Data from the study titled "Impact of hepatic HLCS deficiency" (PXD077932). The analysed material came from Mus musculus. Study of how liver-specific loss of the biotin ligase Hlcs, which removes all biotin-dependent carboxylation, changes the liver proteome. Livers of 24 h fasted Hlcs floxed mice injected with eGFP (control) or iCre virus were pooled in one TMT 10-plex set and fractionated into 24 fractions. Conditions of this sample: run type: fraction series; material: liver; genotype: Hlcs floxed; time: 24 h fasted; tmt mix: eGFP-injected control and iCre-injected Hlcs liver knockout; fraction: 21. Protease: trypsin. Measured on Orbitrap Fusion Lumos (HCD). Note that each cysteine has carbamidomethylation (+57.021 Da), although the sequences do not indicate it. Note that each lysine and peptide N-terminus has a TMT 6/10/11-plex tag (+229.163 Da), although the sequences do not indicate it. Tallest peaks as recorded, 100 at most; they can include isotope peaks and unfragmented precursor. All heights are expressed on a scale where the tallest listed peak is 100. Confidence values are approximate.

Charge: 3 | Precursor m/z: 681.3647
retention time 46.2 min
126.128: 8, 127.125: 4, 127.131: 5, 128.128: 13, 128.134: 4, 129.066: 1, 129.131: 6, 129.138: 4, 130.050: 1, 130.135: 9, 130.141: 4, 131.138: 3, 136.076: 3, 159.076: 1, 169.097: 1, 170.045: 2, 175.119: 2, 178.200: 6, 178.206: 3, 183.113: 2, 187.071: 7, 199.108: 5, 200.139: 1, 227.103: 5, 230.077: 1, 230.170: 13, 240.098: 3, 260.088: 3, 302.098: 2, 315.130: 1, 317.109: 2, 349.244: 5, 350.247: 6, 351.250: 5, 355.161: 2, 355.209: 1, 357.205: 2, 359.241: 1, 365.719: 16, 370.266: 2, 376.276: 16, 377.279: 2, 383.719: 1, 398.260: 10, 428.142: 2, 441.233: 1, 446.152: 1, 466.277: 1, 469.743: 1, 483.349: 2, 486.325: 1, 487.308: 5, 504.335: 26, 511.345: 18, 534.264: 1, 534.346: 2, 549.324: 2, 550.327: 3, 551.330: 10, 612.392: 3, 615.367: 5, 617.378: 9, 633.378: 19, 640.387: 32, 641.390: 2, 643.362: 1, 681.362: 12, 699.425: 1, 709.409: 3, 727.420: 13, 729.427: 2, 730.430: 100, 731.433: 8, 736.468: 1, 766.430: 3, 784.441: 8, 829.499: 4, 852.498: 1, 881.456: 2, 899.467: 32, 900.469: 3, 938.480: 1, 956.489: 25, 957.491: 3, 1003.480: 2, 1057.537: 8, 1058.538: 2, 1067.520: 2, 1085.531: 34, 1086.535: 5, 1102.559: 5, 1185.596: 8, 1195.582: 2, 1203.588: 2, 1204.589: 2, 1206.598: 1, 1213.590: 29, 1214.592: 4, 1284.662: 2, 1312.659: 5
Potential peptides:
1) PALESGDGEQVPEQK (confidence 0.99)
Theoretical neutral mass: 2041.0733 Da | Precursor error: -0.5 ppm | Backbone bonds with an ion: 13 of 14 | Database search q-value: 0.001 | From protein: Ubiquitin carboxyl-terminal hydrolase 5 (Usp5, P56399) | Taxon: Mus musculus
Fragment assignments: 126.128 = reporter ion, 127.125 = reporter ion, 127.131 = reporter ion, 128.128 = reporter ion, 128.134 = reporter ion, 129.131 = reporter ion, 129.138 = reporter ion, 130.135 = reporter ion, 130.141 = reporter ion, 131.138 = reporter ion, 159.076 = int(GE-CO), 187.071 = int(GE), 199.108 = int(PE-CO), 227.103 = int(PE), 230.077 = int(GDG), 230.170 = intact tag, 260.088 = int(SGD), 302.098 = int(DGE), 315.130 = int(GEQ), 317.109 = int(SGDG), 355.161 = int(PEQ), 357.205 = y4-NH3++, 365.719 = y4++, 370.266 = a2, 376.276 = y1, 377.279 = y1 isotope, 398.260 = b2, 483.349 = a3, 486.325 = y2-H2O, 487.308 = y2-NH3, 504.335 = y2, 511.345 = b3, 612.392 = a4, 615.367 = y3-H2O, 633.378 = y3, 640.387 = b4, 641.390 = b4 isotope, 681.362 = prec+++, 699.425 = a5, 709.409 = b5-H2O, 727.420 = b5, 730.430 = y4, 731.433 = y4 isotope, 766.430 = b6-H2O, 784.441 = b6, 829.499 = y5, 881.456 = b7-H2O, 899.467 = b7, 900.469 = b7 isotope, 938.480 = b8-H2O, 956.489 = b8, 957.491 = b8 isotope, 1057.537 = a9, 1058.538 = a9 isotope, 1067.520 = b9-H2O, 1085.531 = b9, 1086.535 = b9 isotope, 1185.596 = a10, 1195.582 = b10-H2O, 1213.590 = b10, 1214.592 = b10 isotope, 1284.662 = a11, 1312.659 = b11